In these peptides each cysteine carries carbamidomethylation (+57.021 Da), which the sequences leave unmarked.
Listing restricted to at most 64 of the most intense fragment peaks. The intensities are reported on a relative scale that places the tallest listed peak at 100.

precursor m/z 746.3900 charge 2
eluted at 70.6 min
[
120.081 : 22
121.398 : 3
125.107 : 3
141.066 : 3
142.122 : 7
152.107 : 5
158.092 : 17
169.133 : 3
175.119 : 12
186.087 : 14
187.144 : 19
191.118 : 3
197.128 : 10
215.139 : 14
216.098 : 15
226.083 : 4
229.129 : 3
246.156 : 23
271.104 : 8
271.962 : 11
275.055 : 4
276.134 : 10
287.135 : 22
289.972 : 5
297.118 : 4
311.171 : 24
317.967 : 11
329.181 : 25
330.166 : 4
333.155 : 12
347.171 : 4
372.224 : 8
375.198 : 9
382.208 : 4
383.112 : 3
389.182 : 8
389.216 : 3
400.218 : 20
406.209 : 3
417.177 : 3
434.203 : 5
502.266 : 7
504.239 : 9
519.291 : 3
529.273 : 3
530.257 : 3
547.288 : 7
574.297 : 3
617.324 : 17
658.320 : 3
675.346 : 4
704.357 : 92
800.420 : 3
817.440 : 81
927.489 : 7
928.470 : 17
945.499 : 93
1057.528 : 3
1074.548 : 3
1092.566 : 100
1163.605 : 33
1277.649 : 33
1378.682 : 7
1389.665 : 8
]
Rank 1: ITNAFQISLEEAR (prob. 50%); alternatively LTNAFQISLEEAR (prob. 50%)
The sequence fits with Ile and with Leu.
Measured neutral mass: 1490.765 Da
Peak annotations (first sequence): {"175.119": "y1", "246.156": "y2", "375.198": "y3", "504.239": "y4", "617.324": "y5", "704.357": "y6", "817.440": "y7", "945.499": "y8", "1092.566": "y9", "1163.605": "y10", "1277.649": "y11", "1378.682": "y12", "215.139": "b2", "329.181": "b3", "400.218": "b4", "547.288": "b5", "675.346": "b6", "158.092": "y1-NH3", "229.129": "y2-NH3", "800.420": "y7-NH3", "927.489": "y8-H2O", "928.470": "y8-NH3", "1074.548": "y9-H2O", "197.128": "b2-H2O", "311.171": "b3-H2O", "382.208": "b4-H2O", "529.273": "b5-H2O", "530.257": "b5-NH3", "658.320": "b6-NH3", "187.144": "a2", "372.224": "a4", "519.291": "a5", "186.087": "internal-NA", "216.098": "internal-TN", "276.134": "internal-FQ", "287.135": "internal-TNA", "330.166": "internal-SLE", "333.155": "internal-NAF", "347.171": "internal-AFQ", "389.216": "internal-FQI", "434.203": "internal-TNAF", "120.081": "immonium F"}

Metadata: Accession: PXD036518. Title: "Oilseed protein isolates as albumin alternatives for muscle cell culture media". Alkaline extraction (pH 12.5), acid precipitation (pH 4.5), resolubilization at pH 7.2, 3 kDa ultrafiltration; DTT/IAA, S-trap trypsin digestion; nanoLC C18 100-min gradient, Orbitrap Exploris 480 DDA. Conditions of this sample: organism: Brassica napus; material: rapeseed protein isolate; extract: alkaline extraction, acid precipitation, soluble at pH 7.2, ultrafiltration 3 kDa. Digestion of the proteins employed trypsin. MS2 spectra: HCD, acquired on Orbitrap Exploris 480.